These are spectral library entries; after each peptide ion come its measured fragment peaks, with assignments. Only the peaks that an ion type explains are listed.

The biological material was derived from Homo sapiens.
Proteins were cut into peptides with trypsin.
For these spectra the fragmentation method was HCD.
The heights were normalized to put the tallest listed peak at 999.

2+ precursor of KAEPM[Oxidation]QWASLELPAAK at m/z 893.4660
129.1020;228 [y1-H2O]
130.0859;66 [y1-NH3]
147.1126;130 [y1]
159.0918;43 [imm W]
169.0969;102 [internal PA]
200.1391;97 [b2]
218.1494;252 [y2]
240.1336;154 [internal PAA]
243.1334;69 [internal LE]
245.0953;83 [internal PM[Oxidation]]
289.1870;69 [y3]
311.1709;119 [b3-H2O]
329.1813;207 [b3]
373.1532;60 [internal PM[Oxidation]Q]
386.2389;999 [y4]
499.3222;160 [y5]
628.3647;68 [y6]
630.2666;61 [internal PM[Oxidation]QWA]
729.3748;93 [y13(2+)]
741.4556;42 [y7]
828.4833;94 [y8]
861.4638;173 [parent-CH4SO(2+)]
884.4651;43 [parent-H2O(2+)]
884.9485;107 [parent-NH3(2+)]
887.3972;53 [b7]
899.5163;157 [y9]
958.4551;53 [b8]
1045.4867;41 [b9]
1085.5995;97 [y10]
1158.5697;41 [b10]
1223.6016;85 [b11-CH4SO]
1287.6039;136 [b11]
1336.6838;102 [b12-CH4SO]
1393.7428;98 [y13-CH4SO]
1400.6837;130 [b12]
1457.7518;52 [y13]
Confidence in the match: secure, 99%